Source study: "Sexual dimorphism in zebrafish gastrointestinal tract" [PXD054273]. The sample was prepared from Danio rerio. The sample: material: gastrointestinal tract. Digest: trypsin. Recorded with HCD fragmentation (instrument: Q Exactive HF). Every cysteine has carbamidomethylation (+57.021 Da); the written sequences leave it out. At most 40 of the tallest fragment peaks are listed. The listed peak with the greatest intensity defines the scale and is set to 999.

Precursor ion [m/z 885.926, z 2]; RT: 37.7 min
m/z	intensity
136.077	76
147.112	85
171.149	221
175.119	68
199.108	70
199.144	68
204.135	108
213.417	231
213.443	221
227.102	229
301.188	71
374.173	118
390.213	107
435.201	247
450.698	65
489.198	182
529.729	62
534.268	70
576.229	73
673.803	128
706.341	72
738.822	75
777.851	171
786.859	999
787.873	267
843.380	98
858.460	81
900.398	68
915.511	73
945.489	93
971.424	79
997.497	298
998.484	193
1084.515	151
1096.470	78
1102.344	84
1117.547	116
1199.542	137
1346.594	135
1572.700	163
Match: VVPEFDSPGHTQSWGK, confident
Modifications: none
Backbone bonds with an ion: 9 of 15
Neutral mass: 1769.837 Da
Residues whose order the peaks leave open: P3-E4, P8-H10, T11-S13
Peak identities:
y1: 147.112
a2: 171.149
int PE-CO: 199.108
b2: 199.144
y2: 204.135
int PE: 227.102
int PEF: 374.173
y3: 390.213
int PEFD: 489.198
int PEFDS: 576.229
y12 2+: 673.803
y6: 706.341
y14-H2O 2+: 777.851
y14 2+: 786.859
y9: 997.497
y10: 1084.515
y11: 1199.542
y12: 1346.594
y14: 1572.700